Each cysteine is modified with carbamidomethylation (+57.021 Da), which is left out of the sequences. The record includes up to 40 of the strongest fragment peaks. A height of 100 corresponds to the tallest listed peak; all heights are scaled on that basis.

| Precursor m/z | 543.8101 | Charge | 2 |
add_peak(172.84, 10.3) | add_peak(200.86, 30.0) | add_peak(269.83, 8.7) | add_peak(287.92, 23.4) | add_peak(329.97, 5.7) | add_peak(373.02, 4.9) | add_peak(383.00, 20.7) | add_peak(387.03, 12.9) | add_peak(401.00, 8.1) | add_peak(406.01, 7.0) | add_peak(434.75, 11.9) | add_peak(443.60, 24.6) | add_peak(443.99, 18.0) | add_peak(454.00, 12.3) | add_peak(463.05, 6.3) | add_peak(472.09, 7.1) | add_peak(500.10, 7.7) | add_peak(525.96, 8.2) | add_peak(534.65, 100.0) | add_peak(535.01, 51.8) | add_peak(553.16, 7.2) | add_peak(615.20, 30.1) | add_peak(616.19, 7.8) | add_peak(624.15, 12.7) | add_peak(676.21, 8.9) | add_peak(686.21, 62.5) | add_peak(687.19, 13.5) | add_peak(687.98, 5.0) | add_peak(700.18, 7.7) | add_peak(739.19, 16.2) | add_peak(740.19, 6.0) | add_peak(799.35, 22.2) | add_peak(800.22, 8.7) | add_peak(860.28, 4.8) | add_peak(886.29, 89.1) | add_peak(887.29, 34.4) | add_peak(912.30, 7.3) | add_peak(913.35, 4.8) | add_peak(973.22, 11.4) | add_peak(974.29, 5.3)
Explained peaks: y3 at 387.03 | y4 at 500.10 | y5 at 615.20 | y6 at 686.21 | y7 at 799.35 | y8 at 886.29 | y8++ at 443.60 | b2 at 200.86 | b4 at 401.00 | b5 at 472.09 | b7 at 700.18 | b9 at 912.30 | y8-H2O++ at 434.75 | b3-H2O at 269.83 | b4-H2O at 383.00 | b5-H2O at 454.00 | a2 at 172.84 | a4 at 373.02 | b3 or y2 at 287.92 | parent-H2O++ at 534.65 | y5 isotope at 616.19 | y6 isotope at 687.19 | y7 isotope at 800.22 | y8 isotope at 887.29 | b9 isotope at 913.35
Candidate peptides: {"AESIADLVIR": 0.99}
PTMs: none
Molecular formula: C47H83N13O16
Calculated monoisotopic mass: 1085.6081 Da
Precursor error: -2.2 ppm
Matched intensity: 77%
Cleavages seen: 7 of 9
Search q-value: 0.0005
Order taken from the database: A1-E2, V8-I9

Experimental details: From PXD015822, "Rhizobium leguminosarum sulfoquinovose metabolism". The sample was prepared from Rhizobium cf. leguminosarum. Recorded for this sample: material: whole cell lysate; treatment: sulfoquinovose. The proteins had been digested by trypsin. MS2 spectra: CID, acquired on LTQ Orbitrap Elite. Fragment tolerance: 0.5 m/z.